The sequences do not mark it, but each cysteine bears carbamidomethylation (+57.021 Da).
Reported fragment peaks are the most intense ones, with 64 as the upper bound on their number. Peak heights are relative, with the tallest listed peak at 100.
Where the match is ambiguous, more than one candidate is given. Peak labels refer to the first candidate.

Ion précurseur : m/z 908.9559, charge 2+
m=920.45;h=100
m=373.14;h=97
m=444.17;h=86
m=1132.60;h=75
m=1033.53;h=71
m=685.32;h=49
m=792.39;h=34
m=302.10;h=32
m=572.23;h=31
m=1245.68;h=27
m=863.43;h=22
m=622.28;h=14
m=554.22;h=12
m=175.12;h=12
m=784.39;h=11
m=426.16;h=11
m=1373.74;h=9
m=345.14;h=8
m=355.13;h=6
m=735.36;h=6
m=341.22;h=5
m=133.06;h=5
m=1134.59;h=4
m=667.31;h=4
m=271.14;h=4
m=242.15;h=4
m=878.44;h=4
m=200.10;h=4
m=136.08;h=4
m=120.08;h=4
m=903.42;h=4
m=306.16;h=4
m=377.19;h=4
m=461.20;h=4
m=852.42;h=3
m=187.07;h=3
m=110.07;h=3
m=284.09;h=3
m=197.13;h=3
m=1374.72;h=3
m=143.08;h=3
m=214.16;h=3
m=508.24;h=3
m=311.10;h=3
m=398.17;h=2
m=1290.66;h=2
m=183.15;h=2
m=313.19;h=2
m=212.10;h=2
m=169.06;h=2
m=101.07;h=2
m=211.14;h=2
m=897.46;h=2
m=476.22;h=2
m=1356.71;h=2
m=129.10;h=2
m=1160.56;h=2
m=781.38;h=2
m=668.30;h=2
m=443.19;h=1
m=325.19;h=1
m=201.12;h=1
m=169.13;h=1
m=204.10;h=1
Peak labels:
m/z 175.12: y1+
m/z 306.16: y2+
m/z 377.19: y3+
m/z 508.24: y4+
m/z 622.28: y5+
m/z 735.36: y6+
m/z 792.39: y7+
m/z 863.43: y8+
m/z 920.45: y9+
m/z 1033.53: y10+
m/z 1132.60: y11+
m/z 1245.68: y12+
m/z 1373.74: y13+
m/z 187.07: b2+
m/z 302.10: b3+
m/z 373.14: b4+
m/z 444.17: b5+
m/z 572.23: b6+
m/z 685.32: b7+
m/z 784.39: b8+
m/z 897.46: b9+
m/z 903.42: y9-NH3+
m/z 1356.71: y13-NH3+
m/z 169.06: b2-H2O+
m/z 284.09: b3-H2O+
m/z 355.13: b4-H2O+
m/z 426.16: b5-H2O+
m/z 554.22: b6-H2O+
m/z 667.31: b7-H2O+
m/z 345.14: a4+
m/z 143.08: int. AA
m/z 200.10: int. AQ
m/z 214.16: int. QI-CO
m/z 242.15: int. QI
m/z 271.14: int. AAQ
m/z 313.19: int. AQI
m/z 341.22: int. QIV
m/z 101.07: immonium Q
Proposed sequence: [+27.9949]-TGDAAQIVIGAGINMAMR
Probability: 80%
Other possibilities: T[+27.9949]GDAAQIVIGAGINMAMR, probability 10%
Too few site-determining ions to place the modification firmly.
From protein: Bifunctional ligase/repressor BirA (birA, P06709)
Protein positions: 195-212

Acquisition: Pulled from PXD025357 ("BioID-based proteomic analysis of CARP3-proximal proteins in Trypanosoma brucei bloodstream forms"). Origin (species): Trypanosoma brucei. Experimental condition: material: cells; time: bloodstream form. The proteins underwent trypsin digestion. MS instrument: Q Exactive. Processing: isotope clusters collapsed and converted to charge 1; other peaks left as measured.